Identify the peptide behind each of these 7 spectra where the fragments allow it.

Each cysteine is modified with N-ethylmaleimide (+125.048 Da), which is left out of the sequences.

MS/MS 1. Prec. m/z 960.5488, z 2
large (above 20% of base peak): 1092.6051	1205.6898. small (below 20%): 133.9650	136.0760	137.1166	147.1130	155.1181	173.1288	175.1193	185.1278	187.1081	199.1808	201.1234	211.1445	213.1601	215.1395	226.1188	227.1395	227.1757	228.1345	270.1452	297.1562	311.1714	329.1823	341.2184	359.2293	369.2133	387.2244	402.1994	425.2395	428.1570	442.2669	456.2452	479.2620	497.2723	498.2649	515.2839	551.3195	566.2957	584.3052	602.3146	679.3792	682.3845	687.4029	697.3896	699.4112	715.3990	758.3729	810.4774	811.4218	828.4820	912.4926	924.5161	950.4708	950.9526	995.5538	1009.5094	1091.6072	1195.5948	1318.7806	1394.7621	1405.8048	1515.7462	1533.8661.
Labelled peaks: a2 = 173.13 | y1 = 185.13 | SV internal = 187.11 | II-CO internal = 199.18 | b2 = 201.12 | IP internal = 211.14 | II internal = 227.18 | VQ internal = 228.13 | b3-H2O = 270.15 | QSI-H2O internal = 311.17 | QSI internal = 329.18 | a4 = 359.23 | b4-H2O = 369.21 | b4 = 387.22 | SSVQ internal = 402.20 | QSII internal = 442.27 | b5-H2O = 497.27 | y4 = 498.26 | b5 = 515.28 | b6-H2O = 584.31 | b6 = 602.31 | y6 = 682.38 | a7 = 687.40 | b7-H2O = 697.39 | b7 = 715.40 | b8-H2O = 810.48 | b8 = 828.48 | y8 = 924.52 | y9 = 995.55 | y10 = 1092.61 | y11 = 1205.69 | y12 = 1318.78 | y13 = 1405.80 | y14 = 1533.87
Plausible peptides:
1. ISSVQSIIPALELANAQR(+10): near certain, 99%
Matched intensity: 75%
Protein match: Heat shock protein 60A (Hsp60A, O02649)
Stretches of unproven order: I1-S2, S3-V4, L11-E12, L13-A14, N15-Q17

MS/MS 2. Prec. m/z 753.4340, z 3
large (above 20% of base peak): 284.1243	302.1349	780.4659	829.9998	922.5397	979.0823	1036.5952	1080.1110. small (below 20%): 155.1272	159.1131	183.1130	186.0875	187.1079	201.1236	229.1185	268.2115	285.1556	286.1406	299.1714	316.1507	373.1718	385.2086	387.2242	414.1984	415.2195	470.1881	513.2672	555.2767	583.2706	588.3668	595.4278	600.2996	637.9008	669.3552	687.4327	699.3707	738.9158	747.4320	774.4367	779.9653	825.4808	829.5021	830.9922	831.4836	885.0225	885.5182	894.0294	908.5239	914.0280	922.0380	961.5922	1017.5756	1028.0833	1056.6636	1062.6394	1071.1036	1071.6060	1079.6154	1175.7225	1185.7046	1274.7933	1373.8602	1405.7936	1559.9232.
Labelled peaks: y1 = 155.13 | a2 = 159.11 | GQ internal = 186.09 | b2 = 187.11 | DL-CO internal = 201.12 | DL internal = 229.12 | y2 = 268.21 | b3-H2O = 284.12 | GQV internal = 285.16 | DLG internal = 286.14 | LGQ internal = 299.17 | b3 = 302.13 | SDL internal = 316.15 | SDLG internal = 373.17 | VGEV internal = 385.21 | a4 = 387.22 | DLGQ internal = 414.20 | b4 = 415.22 | b6-NH3 = 583.27 | y10++ = 588.37 | y5 = 595.43 | b6 = 600.30 | y11++ = 637.90 | y12++ = 687.43 | b7 = 699.37 | precursor-H2O+++ = 747.43 | y14++ = 780.47 | y7 = 825.48 | y15++ = 830.00 | y16-H2O++ = 885.02 | y16-NH3++ = 885.52 | y16++ = 894.03 | y17-NH3++ = 914.03 | y17++ = 922.54 | y8 = 961.59 | y18++ = 979.08 | y19-NH3++ = 1028.08 | y19++ = 1036.60 | y9 = 1062.64 | y20-H2O++ = 1071.10 | y20-NH3++ = 1071.61 | y20++ = 1080.11 | y10 = 1175.72 | y11 = 1274.79 | y12 = 1373.86 | y14 = 1559.92
Plausible peptides:
1. VSDLGQVGEVVITK(+8)DDTLLLK(+8): near certain, 99%
Matched intensity: 88%
Protein match: Heat shock protein 60A (Hsp60A, O02649)
Stretches of unproven order: G8-E9, T17-L19

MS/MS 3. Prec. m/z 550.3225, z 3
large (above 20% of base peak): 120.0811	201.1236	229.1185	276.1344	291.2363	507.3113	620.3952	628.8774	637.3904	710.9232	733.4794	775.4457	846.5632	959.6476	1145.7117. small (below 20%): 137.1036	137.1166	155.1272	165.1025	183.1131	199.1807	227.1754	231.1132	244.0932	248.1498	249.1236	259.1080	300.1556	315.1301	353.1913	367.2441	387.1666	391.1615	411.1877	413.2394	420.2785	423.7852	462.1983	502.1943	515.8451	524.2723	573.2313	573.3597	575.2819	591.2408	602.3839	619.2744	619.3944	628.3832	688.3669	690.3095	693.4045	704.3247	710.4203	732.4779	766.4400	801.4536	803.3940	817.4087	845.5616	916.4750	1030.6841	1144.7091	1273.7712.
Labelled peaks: immonium F = 120.08 | y1-H2O = 137.12 | y1 = 155.13 | LL-CO internal = 199.18 | a2 = 201.12 | LL internal = 227.18 | b2 = 229.12 | QD internal = 244.09 | FQ internal = 276.13 | y2 = 291.24 | DAL internal = 300.16 | QDA internal = 315.13 | SEK(+8) internal = 353.19 | y6++ = 367.24 | FQD internal = 391.16 | DALL internal = 413.24 | y3 = 420.28 | y7++ = 423.79 | FQDA internal = 462.20 | y4 = 507.31 | y9++ = 515.85 | y10++ = 573.36 | y5-H2O = 602.38 | b5 = 619.27 | y5 = 620.40 | y11-H2O++ = 628.38 | y11-NH3++ = 628.88 | y11++ = 637.39 | b6 = 690.31 | y12++ = 710.92 | y6 = 733.48 | y13-H2O++ = 766.44 | y13++ = 775.45 | b7 = 803.39 | y7 = 846.56 | b8 = 916.48 | y8 = 959.65 | y9 = 1030.68 | y10 = 1145.71 | y11 = 1273.77
Plausible peptides:
1. VEFQDALLLLSEK(+8)K(+8): near certain, 99%
Matched intensity: 86%
Protein match: Heat shock protein 60A (Hsp60A, O02649)
Stretches of unproven order: none

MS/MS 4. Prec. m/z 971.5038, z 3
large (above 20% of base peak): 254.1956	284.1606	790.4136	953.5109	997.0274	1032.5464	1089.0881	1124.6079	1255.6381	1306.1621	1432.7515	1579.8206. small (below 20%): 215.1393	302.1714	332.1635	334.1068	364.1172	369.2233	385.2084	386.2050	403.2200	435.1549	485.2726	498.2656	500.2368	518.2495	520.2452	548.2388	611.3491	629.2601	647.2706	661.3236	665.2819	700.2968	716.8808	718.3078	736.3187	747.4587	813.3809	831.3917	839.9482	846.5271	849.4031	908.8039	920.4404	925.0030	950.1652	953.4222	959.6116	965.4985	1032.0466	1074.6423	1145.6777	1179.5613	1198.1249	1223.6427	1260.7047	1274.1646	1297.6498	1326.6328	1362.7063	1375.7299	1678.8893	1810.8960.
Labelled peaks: TL internal = 215.14 | y2 = 254.20 | b3-H2O = 284.16 | b3 = 302.17 | M(ox)AI internal = 332.16 | DM(ox)A internal = 334.11 | TDM(ox) internal = 364.12 | y3 = 369.22 | b4-H2O = 385.21 | b4 = 403.22 | TDM(ox)A internal = 435.15 | y4 = 498.27 | b5-H2O = 500.24 | b5 = 518.25 | y5 = 611.35 | b6-H2O = 647.27 | b6 = 665.28 | y13++ = 716.88 | b7-H2O = 718.31 | b7 = 736.32 | y6 = 747.46 | y14++ = 790.41 | b8-H2O = 831.39 | y15++ = 839.95 | y7 = 846.53 | b8 = 849.40 | y26+++ = 908.80 | b9 = 920.44 | y17++ = 925.00 | precursor-CH4SO+++ = 950.17 | y18++ = 953.51 | y8 = 959.61 | precursor-H2O+++ = 965.50 | y19++ = 997.03 | y20++ = 1032.55 | y9 = 1074.64 | y21++ = 1089.09 | y22++ = 1124.61 | y10 = 1145.68 | y23++ = 1198.12 | y24-CH4SO++ = 1223.64 | y24++ = 1255.64 | y11 = 1260.70 | y25-CH4SO++ = 1274.16 | y25-NH3++ = 1297.65 | y25++ = 1306.16 | y26++ = 1362.71 | y12 = 1375.73 | y13 = 1432.75 | y14 = 1579.82 | y15 = 1678.89
Plausible peptides:
1. STLTDM(ox)AIASGGIVFGDDADLVK(+8)LEDVK(+8): near certain, 99%
Matched intensity: 90%
Protein match: Heat shock protein 60A (Hsp60A, O02649)
Stretches of unproven order: S1-T2, G12-I13, V27-K28

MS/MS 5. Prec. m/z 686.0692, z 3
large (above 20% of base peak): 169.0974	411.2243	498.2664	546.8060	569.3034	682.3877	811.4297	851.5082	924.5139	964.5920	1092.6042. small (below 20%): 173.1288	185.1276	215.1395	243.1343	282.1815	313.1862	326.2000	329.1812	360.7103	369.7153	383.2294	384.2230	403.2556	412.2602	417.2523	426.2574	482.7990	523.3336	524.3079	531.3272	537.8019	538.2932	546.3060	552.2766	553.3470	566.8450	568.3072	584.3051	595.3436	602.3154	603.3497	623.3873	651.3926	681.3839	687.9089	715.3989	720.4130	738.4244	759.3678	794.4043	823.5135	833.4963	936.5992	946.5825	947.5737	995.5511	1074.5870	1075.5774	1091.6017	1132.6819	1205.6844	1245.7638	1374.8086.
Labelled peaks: PA internal = 169.10 | y1 = 185.13 | LE-CO internal = 215.14 | LE internal = 243.13 | IPA internal = 282.18 | y2 = 313.19 | b6++ = 326.20 | QSI internal = 329.18 | b7-H2O++ = 360.71 | b7++ = 369.72 | y3 = 384.22 | PALE internal = 411.22 | b8-H2O++ = 417.25 | b8++ = 426.26 | b9++ = 482.80 | y4 = 498.27 | b5 = 523.33 | PALEL internal = 524.31 | b10++ = 531.33 | y10-H2O++ = 537.80 | y10-NH3++ = 538.29 | y10++ = 546.81 | y5-NH3 = 552.28 | b11++ = 566.85 | y5 = 569.30 | PALELA internal = 595.34 | y11++ = 603.35 | b12++ = 623.39 | b6 = 651.39 | y6 = 682.39 | b13++ = 687.91 | b7-H2O = 720.41 | b7 = 738.42 | y7-NH3 = 794.40 | y7 = 811.43 | a8 = 823.51 | b8-H2O = 833.50 | b8 = 851.51 | y8 = 924.51 | a9 = 936.60 | b9-H2O = 946.58 | b9-NH3 = 947.57 | b9 = 964.59 | y9 = 995.55 | y10-H2O = 1074.59 | y10-NH3 = 1075.58 | y10 = 1092.60 | b11 = 1132.68 | y11 = 1205.68 | b12 = 1245.76 | b13 = 1374.81
Plausible peptides:
1. K(+8)ISSVQSIIPALELANAQR(+10): near certain, 99%
Matched intensity: 95%
Protein match: Heat shock protein 60A (Hsp60A, O02649)
Stretches of unproven order: K1-V5

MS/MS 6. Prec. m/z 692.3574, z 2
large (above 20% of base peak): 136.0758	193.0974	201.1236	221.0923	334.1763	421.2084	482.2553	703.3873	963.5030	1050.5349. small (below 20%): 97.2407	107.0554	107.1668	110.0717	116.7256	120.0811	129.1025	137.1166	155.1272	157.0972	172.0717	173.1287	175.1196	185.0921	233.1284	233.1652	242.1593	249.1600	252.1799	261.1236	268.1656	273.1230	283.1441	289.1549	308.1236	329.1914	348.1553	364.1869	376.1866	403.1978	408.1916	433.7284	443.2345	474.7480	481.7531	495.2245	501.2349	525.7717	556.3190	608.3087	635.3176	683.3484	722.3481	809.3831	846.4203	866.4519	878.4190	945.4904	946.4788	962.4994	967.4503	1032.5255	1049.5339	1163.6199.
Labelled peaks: immonium F = 120.08 | immonium Y = 136.08 | y1-H2O = 137.12 | y1 = 155.13 | SP-CO internal = 157.10 | IS-CO internal = 173.13 | SP internal = 185.09 | a2 = 193.10 | IS internal = 201.12 | b2 = 221.09 | PY-CO internal = 233.13 | y2 = 242.16 | PY internal = 261.12 | y3 = 329.19 | b3 = 334.18 | SPY internal = 348.16 | YIS internal = 364.19 | b4-H2O = 403.20 | PYF internal = 408.19 | b4 = 421.21 | y7++ = 433.73 | y4 = 443.23 | y8++ = 482.26 | SPYF internal = 495.22 | y9++ = 525.77 | y5 = 556.32 | PYFIN internal = 635.32 | precursor-H2O++ = 683.35 | y6 = 703.39 | PYFINS internal = 722.35 | y7 = 866.45 | y8-H2O = 945.49 | y8-NH3 = 946.48 | y8 = 963.50 | y9-H2O = 1032.53 | y9 = 1050.53 | y10 = 1163.62
Plausible peptides:
1. GYISPYFINSSK(+8): near certain, 99%
Matched intensity: 87%
Protein match: Heat shock protein 60A (Hsp60A, O02649)
Stretches of unproven order: G1-Y2

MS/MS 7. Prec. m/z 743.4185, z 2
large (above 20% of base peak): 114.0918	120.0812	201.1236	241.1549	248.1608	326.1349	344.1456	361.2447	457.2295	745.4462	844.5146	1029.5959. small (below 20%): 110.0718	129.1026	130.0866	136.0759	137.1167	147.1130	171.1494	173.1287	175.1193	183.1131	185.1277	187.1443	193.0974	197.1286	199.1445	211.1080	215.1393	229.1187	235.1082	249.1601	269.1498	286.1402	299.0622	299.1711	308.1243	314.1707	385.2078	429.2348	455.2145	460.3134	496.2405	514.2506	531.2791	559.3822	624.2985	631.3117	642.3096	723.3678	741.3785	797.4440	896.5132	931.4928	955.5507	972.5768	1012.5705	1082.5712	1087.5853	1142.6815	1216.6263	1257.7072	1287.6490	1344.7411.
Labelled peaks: a1 = 114.09 | y1-H2O = 129.10 | y1-NH3 = 130.09 | y1 = 147.11 | VV-CO internal = 171.15 | IT-CO internal = 187.14 | IT-H2O internal = 197.13 | VV internal = 199.14 | a2 = 201.12 | b2-H2O = 211.11 | IT internal = 215.14 | b2 = 229.12 | y2 = 248.16 | DLG internal = 286.14 | LGQ internal = 299.17 | b3-H2O = 326.13 | b3 = 344.15 | y3 = 361.24 | VGEV internal = 385.21 | a4 = 429.23 | b4 = 457.23 | y4 = 460.31 | b5-H2O = 496.24 | b5 = 514.25 | y5 = 559.38 | b6-H2O = 624.30 | b6 = 642.31 | b7-H2O = 723.37 | b7 = 741.38 | y7 = 745.45 | y8 = 844.51 | y9-NH3 = 955.55 | y9 = 972.58 | y10-NH3 = 1012.57 | y10 = 1029.60 | y11 = 1142.68 | y12 = 1257.71 | y13 = 1344.74
Plausible peptides:
1. (ac)-VSDLGQVGEVVITK: likely, 80%

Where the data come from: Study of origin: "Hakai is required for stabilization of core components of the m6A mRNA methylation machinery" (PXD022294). Sample species: Drosophila melanogaster. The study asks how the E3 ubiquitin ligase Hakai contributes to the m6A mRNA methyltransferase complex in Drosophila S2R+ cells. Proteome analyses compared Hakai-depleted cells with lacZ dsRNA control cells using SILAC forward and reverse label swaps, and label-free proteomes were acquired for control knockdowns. Conditions of this sample: strain: S2R+; material: cells; silac mix: Hakai knockdown (heavy) vs lacZ control knockdown (light), forward. Enzyme used for proteolysis: trypsin. For these measurements the instrument was Q Exactive Plus and fragmentation was done by HCD.